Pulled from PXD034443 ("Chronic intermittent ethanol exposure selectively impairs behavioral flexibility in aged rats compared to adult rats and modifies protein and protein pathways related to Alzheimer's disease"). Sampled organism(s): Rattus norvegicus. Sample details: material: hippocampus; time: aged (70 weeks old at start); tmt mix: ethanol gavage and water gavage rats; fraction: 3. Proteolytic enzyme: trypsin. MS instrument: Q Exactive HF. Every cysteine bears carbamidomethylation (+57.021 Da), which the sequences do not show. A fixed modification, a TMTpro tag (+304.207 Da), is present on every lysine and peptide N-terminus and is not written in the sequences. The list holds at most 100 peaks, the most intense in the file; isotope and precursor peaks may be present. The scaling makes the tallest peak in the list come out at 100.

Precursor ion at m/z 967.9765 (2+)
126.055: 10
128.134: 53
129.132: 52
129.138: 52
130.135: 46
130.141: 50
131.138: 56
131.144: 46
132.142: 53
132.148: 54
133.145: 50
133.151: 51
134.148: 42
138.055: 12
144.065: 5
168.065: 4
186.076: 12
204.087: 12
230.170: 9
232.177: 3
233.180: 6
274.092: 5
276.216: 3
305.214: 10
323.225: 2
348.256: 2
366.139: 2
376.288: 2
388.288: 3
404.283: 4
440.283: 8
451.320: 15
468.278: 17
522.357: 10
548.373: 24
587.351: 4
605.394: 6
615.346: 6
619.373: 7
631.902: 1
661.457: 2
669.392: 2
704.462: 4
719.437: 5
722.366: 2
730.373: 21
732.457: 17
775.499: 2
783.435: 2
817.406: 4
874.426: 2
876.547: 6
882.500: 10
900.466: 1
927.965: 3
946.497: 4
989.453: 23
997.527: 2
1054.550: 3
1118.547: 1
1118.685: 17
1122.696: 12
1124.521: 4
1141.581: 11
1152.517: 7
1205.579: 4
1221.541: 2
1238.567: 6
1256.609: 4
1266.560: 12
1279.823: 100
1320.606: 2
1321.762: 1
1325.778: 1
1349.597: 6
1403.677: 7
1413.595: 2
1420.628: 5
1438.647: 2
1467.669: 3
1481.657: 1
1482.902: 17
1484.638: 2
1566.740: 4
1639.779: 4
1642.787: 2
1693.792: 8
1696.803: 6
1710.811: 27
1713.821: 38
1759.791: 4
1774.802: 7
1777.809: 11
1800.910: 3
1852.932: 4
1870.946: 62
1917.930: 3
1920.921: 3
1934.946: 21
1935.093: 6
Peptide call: YFDSGDYNM(ox)AK (99%)
Elemental formula: C74[13C]14H129N15[15N]4O27S
Precursor error: +0.4 ppm
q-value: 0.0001
Precursor neutral mass: 1933.938 Da
Order not fixed by the main ion series: none
Explained peaks: 131.14 [tag reporter], 132.15 [tag reporter], 128.13 [tag reporter], 132.14 [tag reporter], 129.14 [tag reporter], 129.13 [tag reporter], 133.15 [tag reporter], 133.15 [tag reporter], 130.14 [tag reporter], 130.14 [tag reporter], 131.14 [tag reporter], 134.15 [tag reporter], 989.45 [b6], 730.37 [b3], 1934.95 [p], 468.28 [b1], 451.32 [y1], 1266.56 [b8], 1141.58 [y8-CH4SO], 305.21 [cleaved tag], 882.50 [y5-CH4SO], 522.36 [y2], 440.28 [a1], 1152.52 [b7], 1403.68 [y10-CH4SO], 1238.57 [a8], 615.35 [b2], 605.39 [y3-CH4SO], 1349.60 [b9-CH4SO], 1420.63 [b10-CH4SO], 719.44 [y4-CH4SO], 946.50 [y5], 1205.58 [y8], 1124.52 [a7], 587.35 [a2], 817.41 [b4], 1256.61 [y9-CH4SO], 1054.55 [y7-CH4SO], 1467.67 [y10], 783.44 [y4], 874.43 [b5], 1484.64 [b10], 1413.60 [b9], 669.39 [y3], 1320.61 [y9], 997.53 [y6-CH4SO], 1118.55 [y7]